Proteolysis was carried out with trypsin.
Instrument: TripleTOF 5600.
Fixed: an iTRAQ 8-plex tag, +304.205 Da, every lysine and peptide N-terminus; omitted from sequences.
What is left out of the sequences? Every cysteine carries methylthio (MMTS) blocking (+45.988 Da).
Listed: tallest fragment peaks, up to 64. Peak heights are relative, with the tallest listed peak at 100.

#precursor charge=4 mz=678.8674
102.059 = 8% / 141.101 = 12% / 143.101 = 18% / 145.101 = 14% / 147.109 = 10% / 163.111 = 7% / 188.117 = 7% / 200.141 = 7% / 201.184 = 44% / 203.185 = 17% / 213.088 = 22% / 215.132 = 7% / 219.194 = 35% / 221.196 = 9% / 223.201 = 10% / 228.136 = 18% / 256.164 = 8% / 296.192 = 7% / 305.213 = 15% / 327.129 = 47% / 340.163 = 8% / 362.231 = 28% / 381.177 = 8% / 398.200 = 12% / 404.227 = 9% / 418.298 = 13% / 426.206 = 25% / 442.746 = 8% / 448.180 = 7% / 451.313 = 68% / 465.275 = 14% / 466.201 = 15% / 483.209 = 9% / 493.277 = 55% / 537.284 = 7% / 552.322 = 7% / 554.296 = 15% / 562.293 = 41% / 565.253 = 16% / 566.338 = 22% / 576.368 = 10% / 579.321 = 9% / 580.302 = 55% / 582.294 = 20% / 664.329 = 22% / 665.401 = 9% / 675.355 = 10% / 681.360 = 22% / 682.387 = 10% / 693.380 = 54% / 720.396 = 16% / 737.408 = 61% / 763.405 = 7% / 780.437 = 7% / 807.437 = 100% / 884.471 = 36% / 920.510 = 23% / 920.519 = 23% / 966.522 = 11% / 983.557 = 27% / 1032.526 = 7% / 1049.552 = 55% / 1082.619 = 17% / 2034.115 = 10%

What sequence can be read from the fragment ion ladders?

Precursor m/z 678.8674 at 4+ works out to 2711.440 Da neutral mass.

y series, read from the C-terminus, starting from water plus a proton (19.018):
y1 451.313: +432.295 = K(+304.21)
y2 566.338: +115.025 = D
y4 737.408: +171.070 = a gap (could be G + N, in either order)
y5 884.471: +147.063 = F
y6 983.557: +99.086 = V
y7 1082.619: +99.062 = V
Between the last y ion and the whole peptide (MH+): 1629.83 = unidentified residues

The b ladder begins at 1.007 (a proton) and is read from the N-terminus:
b1 362.231: +361.224 = G with the terminal +304.21
b2 493.277: +131.046 = M
b3 580.302: +87.025 = S
b4 693.380: +113.078 = L/I
b5 807.437: +114.057 = N
b6 920.519: +113.082 = L/I
b7 1049.552: +129.033 = E

b 1049.552 plus y 1082.619 differs from the neutral mass plus two protons by 581.28 = a gap (could be C(+45.99) + K(+304.21), in either order)

Combined: GMSLNLE<gap 581.28>VVF<gap 171.070>DK. These steps give only the mass of each gap. L is written for L/I.

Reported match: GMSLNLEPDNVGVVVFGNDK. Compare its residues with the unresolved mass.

- PDNVGV: calculated 581.281, observed 581.28
- GN: calculated 171.064, observed 171.070
Whole peptide: calculated 2711.441 Da, measured 2711.440.

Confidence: confident, 99%
Marked peaks:
m/z 451.313: y1+
m/z 566.338: y2+
m/z 737.408: y4+
m/z 884.471: y5+
m/z 442.746: y5++
m/z 983.557: y6+
m/z 1082.619: y7+
m/z 362.231: b1+
m/z 493.277: b2+
m/z 580.302: b3+
m/z 693.380: b4+
m/z 807.437: b5+
m/z 920.519: b6+
m/z 1049.552: b7+
m/z 720.396: y4-NH3+
m/z 966.522: y6-NH3+
m/z 562.293: b3-H2O+
m/z 1032.526: b7-NH3+
m/z 465.275: a2+
m/z 552.322: a3+
m/z 213.088: PD internal
m/z 256.164: VGV internal
m/z 327.129: PDN internal
m/z 305.213: cleaved tag